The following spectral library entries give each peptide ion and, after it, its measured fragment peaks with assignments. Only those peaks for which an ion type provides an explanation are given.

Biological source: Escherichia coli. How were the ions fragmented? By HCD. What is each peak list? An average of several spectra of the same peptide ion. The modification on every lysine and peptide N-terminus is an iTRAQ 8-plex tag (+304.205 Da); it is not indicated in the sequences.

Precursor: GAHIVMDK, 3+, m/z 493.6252
104.053 2 immonium M
110.072 100 immonium H
185.165 5 internal-IV-CO
213.160 2 internal-IV
285.668 61 b3^2
305.210 5 tag ion
342.210 11 b4^2
362.232 15 b1
391.743 3 b5^2
405.274 13 a2
433.269 53 b2
451.316 14 y1
542.333 10 a3
566.344 7 y2
570.328 27 b3
680.363 2 y3-NH3
683.414 2 b4
697.384 10 y3
796.450 7 y4
909.534 1 y5
Match confidence: high, 99%

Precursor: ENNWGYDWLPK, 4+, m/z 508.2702
102.056 3 immonium E
136.076 32 immonium Y
159.092 100 immonium W
274.689 29 y2^2
305.211 13 tag ion
434.255 15 b1
451.318 35 y1
548.298 6 b2
548.370 41 y2
662.339 19 b3
848.424 2 b4
905.448 3 b5
1166.509 4 b7-NH3
1183.521 3 b7
Match confidence: high, 99%

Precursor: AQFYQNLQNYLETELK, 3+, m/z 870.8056
101.072 38 immonium Q
102.056 13 immonium E
136.077 94 immonium Y
305.212 27 tag ion
356.198 10 internal-QNL
376.250 37 b1
406.177 13 internal-YQN
451.319 100 y1
504.311 48 b2
564.405 62 y2
623.389 11 a3
651.380 55 b3
693.450 12 y3
786.451 8 a4
794.500 25 y4
814.446 35 b4
905.525 10 y5-H2O
923.542 26 y5
942.505 25 b5
1036.630 18 y6
1056.548 46 b6
1169.634 21 b7
1297.698 10 b8
1298.685 8 b8 13C
1313.735 7 y8
1411.739 11 b9
Match confidence: high, 99%